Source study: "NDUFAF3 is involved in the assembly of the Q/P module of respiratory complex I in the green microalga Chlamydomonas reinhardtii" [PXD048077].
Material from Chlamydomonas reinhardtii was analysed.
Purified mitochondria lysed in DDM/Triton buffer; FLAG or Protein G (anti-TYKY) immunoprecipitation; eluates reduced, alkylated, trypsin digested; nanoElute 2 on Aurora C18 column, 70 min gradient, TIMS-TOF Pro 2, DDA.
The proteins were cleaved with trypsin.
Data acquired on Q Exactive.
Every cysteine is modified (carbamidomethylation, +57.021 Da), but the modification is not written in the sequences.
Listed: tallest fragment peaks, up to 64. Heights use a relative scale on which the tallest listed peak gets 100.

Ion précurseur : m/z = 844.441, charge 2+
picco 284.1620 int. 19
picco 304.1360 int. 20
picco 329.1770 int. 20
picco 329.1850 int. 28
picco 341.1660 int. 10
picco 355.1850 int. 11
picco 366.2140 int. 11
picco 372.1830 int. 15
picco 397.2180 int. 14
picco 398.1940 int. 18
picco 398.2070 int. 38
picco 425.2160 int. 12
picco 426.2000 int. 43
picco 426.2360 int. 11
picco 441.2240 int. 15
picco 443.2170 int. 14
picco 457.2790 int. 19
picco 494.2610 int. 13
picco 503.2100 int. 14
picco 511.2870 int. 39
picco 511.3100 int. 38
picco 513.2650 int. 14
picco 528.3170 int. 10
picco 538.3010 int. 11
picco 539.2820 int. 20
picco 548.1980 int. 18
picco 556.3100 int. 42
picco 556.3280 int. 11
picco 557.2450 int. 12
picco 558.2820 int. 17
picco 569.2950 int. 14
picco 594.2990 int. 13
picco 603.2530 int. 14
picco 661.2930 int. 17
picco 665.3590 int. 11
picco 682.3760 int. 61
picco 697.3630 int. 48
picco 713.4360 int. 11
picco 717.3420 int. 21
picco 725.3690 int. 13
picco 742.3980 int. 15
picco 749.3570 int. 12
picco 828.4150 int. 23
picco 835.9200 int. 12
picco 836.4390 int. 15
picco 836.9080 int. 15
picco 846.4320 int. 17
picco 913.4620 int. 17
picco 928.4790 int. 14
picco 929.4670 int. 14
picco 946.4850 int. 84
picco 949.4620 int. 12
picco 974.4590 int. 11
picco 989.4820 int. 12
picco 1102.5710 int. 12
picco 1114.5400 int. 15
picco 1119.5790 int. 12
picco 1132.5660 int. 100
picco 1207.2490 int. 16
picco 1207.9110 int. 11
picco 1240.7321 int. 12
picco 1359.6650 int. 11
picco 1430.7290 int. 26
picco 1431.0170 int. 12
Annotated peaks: 569.2950 y5 | 682.3760 y6 +L | 946.4850 y8 +TY | 1132.5660 y9 +W | 1430.7290 y12 +ANI | 329.1850 b4 | 443.2170 b5 +N | 556.3100 b6 +I | 742.3980 b7 +W | 1119.5790 b10 +TYL | 665.3590 y6-NH3 | 828.4150 y7-NH3 | 928.4790 y8-H2O | 929.4670 y8-NH3 | 1114.5400 y9-H2O | 558.2820 y9-NH3^2 | 425.2160 b5-H2O | 426.2000 b5-NH3 | 538.3010 b6-H2O | 539.2820 b6-NH3 | 725.3690 b7-NH3 | 989.4820 b9-NH3 | 1102.5710 b10-NH3 | 528.3170 a6 | 835.9200 precursor-NH3^2
Sequence: SGLANIWTYLYSTAK
Confidence: almost certain
Close rivals: none
Elemental formula: C79H118N18O23 | Cleavages seen: 7 of 14 | From protein: Protein-serine/threonine kinase (CHLRE_05g241750v5, A8I520) | Location: 321-335 | Protein's organism: Chlamydomonas reinhardtii | Precursor neutral mass: 1686.867 Da | Residues whose order the peaks leave open: S1-L3, T8-Y9, Y11-K15